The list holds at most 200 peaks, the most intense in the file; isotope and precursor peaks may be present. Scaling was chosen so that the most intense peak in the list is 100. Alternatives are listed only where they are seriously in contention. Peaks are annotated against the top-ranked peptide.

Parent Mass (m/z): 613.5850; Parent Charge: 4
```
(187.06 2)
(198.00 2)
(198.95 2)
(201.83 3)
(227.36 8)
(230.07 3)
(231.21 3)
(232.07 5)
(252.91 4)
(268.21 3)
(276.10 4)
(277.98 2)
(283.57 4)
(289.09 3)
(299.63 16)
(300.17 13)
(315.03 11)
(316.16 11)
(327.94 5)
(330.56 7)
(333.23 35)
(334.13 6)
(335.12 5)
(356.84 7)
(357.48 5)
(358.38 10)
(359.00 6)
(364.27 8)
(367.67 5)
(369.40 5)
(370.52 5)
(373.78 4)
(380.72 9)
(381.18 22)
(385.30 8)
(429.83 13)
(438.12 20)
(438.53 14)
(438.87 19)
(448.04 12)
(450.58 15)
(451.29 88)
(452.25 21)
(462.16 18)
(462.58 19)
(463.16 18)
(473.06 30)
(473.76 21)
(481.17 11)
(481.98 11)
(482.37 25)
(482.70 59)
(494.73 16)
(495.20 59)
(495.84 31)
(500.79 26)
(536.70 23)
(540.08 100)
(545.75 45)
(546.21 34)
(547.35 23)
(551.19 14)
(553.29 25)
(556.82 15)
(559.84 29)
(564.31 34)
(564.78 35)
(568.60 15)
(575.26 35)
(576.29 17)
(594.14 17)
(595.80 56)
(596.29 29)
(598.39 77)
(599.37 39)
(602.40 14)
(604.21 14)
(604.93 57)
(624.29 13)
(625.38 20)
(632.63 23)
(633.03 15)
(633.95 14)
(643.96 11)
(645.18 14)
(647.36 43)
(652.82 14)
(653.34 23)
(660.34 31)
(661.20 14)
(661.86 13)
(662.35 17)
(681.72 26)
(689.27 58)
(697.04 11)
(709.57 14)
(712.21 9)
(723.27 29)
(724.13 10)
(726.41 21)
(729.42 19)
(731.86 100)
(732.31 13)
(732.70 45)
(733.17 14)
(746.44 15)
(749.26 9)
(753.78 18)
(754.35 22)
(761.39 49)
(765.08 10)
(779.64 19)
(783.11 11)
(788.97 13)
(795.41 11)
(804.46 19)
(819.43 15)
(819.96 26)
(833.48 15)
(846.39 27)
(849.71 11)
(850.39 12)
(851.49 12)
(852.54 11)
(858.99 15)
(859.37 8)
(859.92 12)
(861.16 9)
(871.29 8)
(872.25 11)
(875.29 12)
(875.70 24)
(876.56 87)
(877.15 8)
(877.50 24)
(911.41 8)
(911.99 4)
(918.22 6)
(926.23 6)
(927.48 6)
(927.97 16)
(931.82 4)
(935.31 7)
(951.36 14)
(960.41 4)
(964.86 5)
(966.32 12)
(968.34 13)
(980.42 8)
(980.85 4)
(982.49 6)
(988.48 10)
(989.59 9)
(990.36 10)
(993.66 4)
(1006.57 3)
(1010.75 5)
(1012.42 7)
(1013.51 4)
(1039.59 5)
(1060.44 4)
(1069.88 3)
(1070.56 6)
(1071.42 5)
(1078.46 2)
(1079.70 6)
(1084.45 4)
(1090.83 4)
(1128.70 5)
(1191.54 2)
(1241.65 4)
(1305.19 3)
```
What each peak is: 451.29: y1 +K(tmtpro), 598.39: y2 +F, 871.29: y5 +GSE, 731.86: y10 2+, 660.34: b3 +(tmtpro)-LEL, 761.39: b4 +T, 876.56: b5 +D, 652.82: b9 2+, 726.41: b10 2+ +F, 819.43: b12 2+ +EG, 927.48: b14 2+ +SE, 982.49: y6-H2O, 452.25: y1 M+1, 599.37: y2 M+1, 661.20: b3 M+1
Candidates, best first:
- (tmtpro)-LELTDITDVFEGSEFK(tmtpro), probability 0.99
Modifications: a TMTpro tag on the N-terminus and a TMTpro tag on K16 | Elemental formula: C99[13C]14H177N19[15N]4O36 | Calculated monoisotopic mass: 2450.3078 Da | Precursor error: +1.3 ppm | Share of listed intensity explained: 19% | Cleavages seen: 10 of 15 | Protein's organism: Streptomyces formicae | Neutral mass: 2450.311 Da | Stretches of unproven order: L1-L3, T7-V9, S13-E14

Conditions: organism=Streptomyces formicae. The sample: material: whole-cell biomass; medium: SFM agar; time: 5 days growth. Enzymatic digestion was performed using trypsin. Instrument used: Orbitrap Eclipse. Fragmentation used: CID. Fragment tolerance: 0.5 m/z.